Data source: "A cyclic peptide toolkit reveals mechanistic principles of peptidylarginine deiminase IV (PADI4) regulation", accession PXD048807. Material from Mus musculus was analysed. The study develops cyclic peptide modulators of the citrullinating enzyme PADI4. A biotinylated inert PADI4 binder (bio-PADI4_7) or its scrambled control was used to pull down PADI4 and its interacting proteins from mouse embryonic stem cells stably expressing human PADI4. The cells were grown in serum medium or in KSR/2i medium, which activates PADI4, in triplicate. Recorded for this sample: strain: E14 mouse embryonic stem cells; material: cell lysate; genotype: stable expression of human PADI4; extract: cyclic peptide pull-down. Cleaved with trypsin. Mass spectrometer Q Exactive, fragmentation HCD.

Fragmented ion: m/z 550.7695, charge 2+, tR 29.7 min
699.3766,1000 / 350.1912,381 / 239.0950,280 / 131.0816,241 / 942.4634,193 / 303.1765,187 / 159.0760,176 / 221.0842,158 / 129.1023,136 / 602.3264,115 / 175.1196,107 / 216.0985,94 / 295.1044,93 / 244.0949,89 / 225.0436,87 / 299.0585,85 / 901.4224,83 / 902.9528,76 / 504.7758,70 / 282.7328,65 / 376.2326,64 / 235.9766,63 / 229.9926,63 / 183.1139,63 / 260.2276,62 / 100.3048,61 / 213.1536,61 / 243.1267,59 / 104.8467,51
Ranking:
1. SAGGEPGLEAGR: fairly confident, 90%
2. SAENPPSGSVR: doubtful, 5%
More than one peptide fits the precursor and some of the fragments.
PTMs: none
Molecular formula: C44H73N15O18
Error: -1.2 ppm
Matched intensity: 59%
Bond coverage: 6 of 11
Organism: Mus musculus
Measured neutral mass: 1099.524 Da
Residues whose order the peaks leave open: S1-A2, G4-E5, G7-E9, A10-G11
Marked peaks (best match):
- a2, 131.0816
- b2, 159.0760
- y1, 175.1196
- b3, 216.0985
- y3, 303.1765
- y7^2+, 350.1912
- y6, 602.3264
- y7, 699.3766
- y10, 942.4634